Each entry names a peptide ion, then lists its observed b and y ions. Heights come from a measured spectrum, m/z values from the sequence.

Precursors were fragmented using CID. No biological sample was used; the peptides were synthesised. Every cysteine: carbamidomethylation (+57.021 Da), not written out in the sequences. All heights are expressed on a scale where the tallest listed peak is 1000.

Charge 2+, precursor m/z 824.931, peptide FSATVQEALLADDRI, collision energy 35
235.108 : 3 <b2>
288.203 : 96 <y2>
306.145 : 8 <b3>
403.230 : 271 <y3>
407.193 : 32 <b4>
408.235 : 4 <y7^2>
506.261 : 68 <b5>
508.275 : 8 <y9^2>
518.257 : 526 <y4>
572.304 : 23 <y10^2>
589.294 : 1000 <y5>
621.838 : 9 <y11^2>
634.320 : 63 <b6>
672.362 : 16 <y12^2>
702.378 : 759 <y6>
707.880 : 53 <y13^2>
751.396 : 26 <y14^2>
759.383 : 225 <b14^2>
763.362 : 73 <b7>
815.462 : 386 <y7>
834.399 : 24 <b8>
886.499 : 375 <y8>
947.483 : 178 <b9>
1015.542 : 377 <y9>
1060.567 : 266 <b10>
1131.604 : 214 <b11>
1143.600 : 757 <y10>
1242.669 : 164 <y11>
1246.631 : 81 <b12>
1343.717 : 91 <y12>
1361.658 : 31 <b13>
1414.754 : 23 <y13>
1501.786 : 4 <y14>
1517.759 : 1 <b14>

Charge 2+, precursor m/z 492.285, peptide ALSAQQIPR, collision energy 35
175.119 : 154 <y1>
185.128 : 188 <b2>
257.161 : 7 <y4^2>
272.160 : 1000 <b3>
272.172 : 1000 <y2>
321.190 : 76 <y5^2>
343.198 : 121 <b4>
356.709 : 24 <y6^2>
385.256 : 215 <y3>
400.225 : 665 <y7^2>
456.767 : 105 <y8^2>
471.256 : 150 <b5>
513.314 : 359 <y4>
599.315 : 82 <b6>
641.373 : 835 <y5>
712.399 : 692 <b7>
712.410 : 692 <y6>
799.442 : 615 <y7>
809.452 : 154 <b8>

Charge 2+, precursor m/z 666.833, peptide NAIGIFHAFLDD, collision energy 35
249.072 : 164 <y2>
299.171 : 240 <b3>
356.193 : 61 <b4>
359.164 : 11 <y6^2>
362.156 : 232 <y3>
377.206 : 15 <b7^2>
432.698 : 5 <y7^2>
469.277 : 116 <b5>
486.259 : 64 <b9^2>
489.240 : 5 <y8^2>
509.224 : 56 <y4>
517.751 : 16 <y9^2>
542.801 : 141 <b10^2>
574.293 : 170 <y10^2>
580.261 : 107 <y5>
600.314 : 1000 <b11^2>
609.811 : 127 <y11^2>
616.345 : 157 <b6>
717.320 : 117 <y6>
753.404 : 76 <b7>
824.441 : 73 <b8>
864.389 : 292 <y7>
971.510 : 650 <b9>
977.473 : 61 <y8>
1034.494 : 723 <y9>
1084.594 : 429 <b10>
1147.578 : 166 <y10>
1199.621 : 11 <b11>
1218.615 : 4 <y11>

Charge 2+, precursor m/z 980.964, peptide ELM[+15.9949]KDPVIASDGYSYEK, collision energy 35
276.155 : 7 <y2>
390.169 : 22 <b3>
439.219 : 22 <y3>
507.270 : 1 <b9^2>
510.219 : 7 <y9^2>
518.264 : 29 <b4>
526.251 : 53 <y4>
608.300 : 4 <b11^2>
616.296 : 68 <y11^2>
633.291 : 171 <b5>
664.822 : 16 <y12^2>
689.314 : 24 <y5>
718.342 : 10 <b13^2>
722.336 : 7 <y13^2>
730.344 : 8 <b6>
746.336 : 382 <y6>
786.383 : 63 <y14^2>
829.412 : 67 <b7>
843.390 : 9 <b15^2>
859.901 : 137 <y15^2>
861.362 : 78 <y7>
907.911 : 24 <b16^2>
916.443 : 117 <y16^2>
942.496 : 122 <b8>
1013.534 : 49 <b9>
1019.432 : 394 <y9>
1100.566 : 22 <b10>
1132.516 : 237 <y10>
1215.593 : 198 <b11>
1231.584 : 25 <y11>
1272.614 : 3 <b12>
1328.637 : 1000 <y12>
1435.677 : 8 <b13>
1443.664 : 273 <y13>
1522.709 : 15 <b14>
1571.759 : 58 <y14>
1685.773 : 14 <b15>
1718.794 : 4 <y15>
1814.815 : 19 <b16>

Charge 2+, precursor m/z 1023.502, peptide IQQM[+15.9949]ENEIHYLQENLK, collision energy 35
370.208 : 32 <b3>
374.240 : 89 <y3>
503.282 : 145 <y4>
517.244 : 17 <b4>
570.261 : 14 <b9^2>
579.319 : 22 <y9^2>
631.341 : 286 <y5>
646.286 : 32 <b5>
651.793 : 12 <b10^2>
700.862 : 37 <y11^2>
708.335 : 25 <b11^2>
744.425 : 511 <y6>
760.329 : 46 <b6>
765.383 : 47 <y12^2>
772.364 : 46 <b12^2>
838.901 : 141 <y13^2>
889.372 : 133 <b7>
902.930 : 326 <y14^2>
907.488 : 732 <y7>
950.449 : 259 <b15^2>
966.960 : 38 <y15^2>
1002.456 : 194 <b8>
1044.547 : 1000 <y8>
1139.515 : 345 <b9>
1157.631 : 414 <y9>
1286.674 : 166 <y10>
1302.578 : 422 <b10>
1400.717 : 294 <y11>
1415.662 : 355 <b11>
1529.759 : 132 <y12>
1543.721 : 191 <b12>
1672.764 : 152 <b13>
1676.795 : 93 <y13>
1786.807 : 53 <b14>
1804.853 : 37 <y14>
1899.891 : 21 <b15>
1932.912 : 4 <y15>

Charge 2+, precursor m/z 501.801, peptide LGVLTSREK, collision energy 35
147.113 : 9 <y1>
171.113 : 47 <b2>
260.148 : 2 <y4^2>
270.181 : 302 <b3>
276.155 : 23 <y2>
310.672 : 27 <y5^2>
364.227 : 2 <b7^2>
367.214 : 271 <y6^2>
383.265 : 59 <b4>
416.748 : 434 <y7^2>
428.748 : 9 <b8^2>
432.257 : 43 <y3>
445.259 : 528 <y8^2>
484.313 : 102 <b5>
519.289 : 314 <y4>
571.345 : 6 <b6>
620.336 : 1000 <y5>
727.446 : 69 <b7>
733.420 : 715 <y6>
832.489 : 56 <y7>
856.489 : 192 <b8>
889.510 : 38 <y8>

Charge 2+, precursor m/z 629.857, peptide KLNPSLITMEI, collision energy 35
242.186 : 20 <b2>
261.145 : 104 <y2>
327.203 : 29 <b6^2>
356.229 : 83 <b3>
392.185 : 40 <y3>
434.269 : 25 <b8^2>
453.282 : 22 <b4>
493.233 : 240 <y4>
499.789 : 69 <b9^2>
540.314 : 73 <b5>
564.310 : 1000 <b10^2>
606.317 : 188 <y5>
653.398 : 140 <b6>
719.401 : 23 <y6>
766.482 : 446 <b7>
806.433 : 6 <y7>
867.530 : 137 <b8>
903.486 : 104 <y8>
998.570 : 202 <b9>
1017.529 : 25 <y9>
1127.613 : 119 <b10>
1130.613 : 6 <y10>

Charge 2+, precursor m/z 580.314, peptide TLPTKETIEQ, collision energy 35
215.139 : 53 <b2>
271.171 : 1 <b5^2>
276.119 : 10 <y2>
312.192 : 2 <b3>
374.198 : 1 <y6^2>
386.216 : 1 <b7^2>
389.203 : 9 <y3>
413.239 : 3 <b4>
424.722 : 1 <y7^2>
442.758 : 2 <b8^2>
473.248 : 1000 <y8^2>
490.251 : 4 <y4>
507.279 : 15 <b9^2>
529.790 : 2 <y9^2>
541.334 : 5 <b5>
619.293 : 3 <y5>
670.377 : 8 <b6>
747.388 : 4 <y6>
771.425 : 15 <b7>
848.436 : 10 <y7>
884.509 : 31 <b8>
945.489 : 192 <y8>
1013.551 : 42 <b9>

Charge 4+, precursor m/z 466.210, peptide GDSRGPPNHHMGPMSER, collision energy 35
173.056 : 32 <b2>
175.119 : 66 <y1>
196.100 : 19 <y3^2>
208.598 : 5 <b4^2>
237.109 : 11 <b5^2>
260.088 : 13 <b3>
285.635 : 129 <b6^2>
304.162 : 52 <y2>
310.147 : 467 <y5^2>
315.474 : 10 <y8^3>
334.162 : 33 <b7^2>
338.658 : 86 <y6^2>
352.497 : 43 <b10^3>
361.160 : 41 <y9^3>
391.183 : 605 <b8^2>
391.194 : 605 <y3>
396.177 : 46 <b11^3>
399.175 : 32 <y10^3>
404.178 : 155 <y7^2>
415.184 : 503 <b12^3>
416.189 : 84 <b4>
431.526 : 37 <y11^3>
447.535 : 381 <b13^3>
459.712 : 222 <b9^2>
473.210 : 116 <b5>
482.884 : 55 <y13^3>
491.215 : 93 <b14^3>
520.226 : 43 <b15^3>
522.234 : 243 <y4>
528.242 : 367 <b10^2>
534.917 : 33 <y14^3>
541.237 : 151 <y9^2>
563.928 : 225 <y15^3>
570.263 : 105 <b6>
593.762 : 96 <b11^2>
598.258 : 134 <y10^2>
602.270 : 36 <y16^3>
619.287 : 222 <y5>
622.273 : 1000 <b12^2>
646.785 : 426 <y11^2>
667.316 : 11 <b7>
676.308 : 94 <y6>
695.311 : 10 <y12^2>
723.822 : 10 <y13^2>
736.320 : 39 <b14^2>
781.359 : 8 <b8>
807.349 : 29 <y7>
844.357 : 2 <b16^2>
845.388 : 12 <y15^2>
918.418 : 13 <b9>
944.408 : 9 <y8>
1081.467 : 5 <y9>

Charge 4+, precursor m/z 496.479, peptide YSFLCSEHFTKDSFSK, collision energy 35
147.113 : 27 <y1>
191.110 : 3 <y3^2>
234.145 : 59 <y2>
251.103 : 445 <b2>
292.140 : 13 <y5^2>
320.499 : 2 <y8^3>
356.187 : 15 <y6^2>
366.186 : 77 <y9^3>
381.213 : 64 <y3>
398.171 : 58 <b3>
406.711 : 33 <y7^2>
409.200 : 29 <y10^3>
438.210 : 129 <y11^3>
467.548 : 40 <b11^3>
468.245 : 263 <y4>
480.245 : 93 <y8^2>
491.554 : 66 <y12^3>
511.255 : 31 <b4>
512.713 : 4 <b8^2>
529.249 : 779 <y13^3>
548.775 : 121 <y9^2>
578.271 : 10 <y14^3>
583.272 : 58 <y5>
583.924 : 30 <b14^3>
586.247 : 17 <b9^2>
613.296 : 64 <y10^2>
636.771 : 34 <b10^2>
656.812 : 384 <y11^2>
671.286 : 25 <b5>
700.819 : 15 <b11^2>
711.367 : 7 <y6>
736.827 : 1000 <y12^2>
758.318 : 5 <b6>
758.332 : 5 <b12^2>
793.369 : 393 <y13^2>
801.848 : 5 <b13^2>
812.415 : 14 <y7>
866.904 : 2 <y14^2>
875.383 : 3 <b14^2>
887.360 : 10 <b7>
959.483 : 1 <y8>
1024.419 : 3 <b8>
1096.542 : 1 <y9>
1272.535 : 2 <b10>

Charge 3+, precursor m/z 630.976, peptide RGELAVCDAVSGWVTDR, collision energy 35
196.100 : 2 <y3^2>
214.130 : 4 <b2>
245.635 : 4 <y4^2>
290.146 : 182 <y2>
313.685 : 11 <b6^2>
338.674 : 47 <y5^2>
343.172 : 12 <b3>
367.185 : 36 <y6^2>
391.194 : 370 <y3>
393.700 : 32 <b7^2>
410.701 : 84 <y7^2>
451.213 : 64 <b8^2>
456.257 : 28 <b4>
460.235 : 109 <y8^2>
486.732 : 542 <b9^2>
490.262 : 369 <y4>
495.754 : 30 <y9^2>
527.294 : 111 <b5>
536.266 : 1000 <b10^2>
553.267 : 51 <y10^2>
579.782 : 623 <b11^2>
608.293 : 218 <b12^2>
626.362 : 21 <b6>
633.283 : 1 <y11^2>
676.341 : 421 <y5>
682.817 : 11 <y12^2>
701.333 : 589 <b13^2>
718.335 : 22 <y13^2>
733.363 : 669 <y6>
750.867 : 751 <b14^2>
786.393 : 49 <b7>
801.391 : 682 <b15^2>
820.395 : 773 <y7>
839.399 : 23 <y15^2>
858.904 : 65 <b16^2>
901.420 : 66 <b8>
919.463 : 139 <y8>
972.457 : 257 <b9>
990.500 : 15 <y9>
1071.525 : 84 <b10>
1105.527 : 18 <y10>
1158.557 : 15 <b11>
1215.579 : 30 <b12>
1265.558 : 2 <y11>
1401.658 : 1 <b13>